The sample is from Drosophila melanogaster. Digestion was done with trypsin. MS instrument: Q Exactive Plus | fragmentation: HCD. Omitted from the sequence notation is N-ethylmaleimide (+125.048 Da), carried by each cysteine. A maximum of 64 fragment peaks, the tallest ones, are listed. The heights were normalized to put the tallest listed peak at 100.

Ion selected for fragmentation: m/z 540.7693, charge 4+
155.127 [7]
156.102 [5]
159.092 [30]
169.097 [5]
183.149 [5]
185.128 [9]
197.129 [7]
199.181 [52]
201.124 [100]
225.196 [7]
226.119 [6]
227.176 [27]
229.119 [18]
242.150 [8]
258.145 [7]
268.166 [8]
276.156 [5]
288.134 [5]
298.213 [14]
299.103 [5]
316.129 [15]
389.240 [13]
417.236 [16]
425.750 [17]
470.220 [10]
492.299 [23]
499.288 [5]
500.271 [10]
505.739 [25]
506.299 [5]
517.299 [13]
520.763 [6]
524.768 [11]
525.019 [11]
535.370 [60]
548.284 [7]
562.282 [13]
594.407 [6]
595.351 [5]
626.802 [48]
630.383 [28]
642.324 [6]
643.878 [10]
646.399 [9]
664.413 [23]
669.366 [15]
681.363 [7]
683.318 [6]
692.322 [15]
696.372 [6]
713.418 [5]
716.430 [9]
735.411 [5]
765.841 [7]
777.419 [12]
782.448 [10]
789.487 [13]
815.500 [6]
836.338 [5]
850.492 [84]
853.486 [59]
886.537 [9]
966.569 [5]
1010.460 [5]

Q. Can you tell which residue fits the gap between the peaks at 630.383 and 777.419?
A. Observed difference: 147.036. Matching residue: methionine (M) with oxidation. Residue mass: 147.035.

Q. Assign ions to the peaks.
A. b2-NH3 at 226.12 | y2-H2O at 258.15 | y2 at 276.16 | y3 at 389.24 | b8^2+ at 470.22 | y4-H2O at 499.29 | y4-NH3 at 500.27 | b9^2+ at 505.74 | y4 at 517.30 | prec-CH4SO^4+ at 524.77 | prec-CH4SO^4+ isotope at 525.02 | b10^2+ at 562.28 | b11^2+ at 626.80 | y5 at 630.38 | b12-H2O^2+ at 683.32 | b12^2+ at 692.32 | y6-CH4SO at 713.42 | b13^2+ at 765.84 | y6 at 777.42

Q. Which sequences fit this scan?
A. KNPDAFHEAIEMM(ox)LQLEK
P(correct): 0.99
Another precursor seems to contribute: IIALYVM(ox)IK (2+), giving b2 at 227.18 | b3 at 298.21 | y4 at 506.30 | y5 at 669.37 | y6 at 782.45 | y7 at 853.49 | y8 at 966.57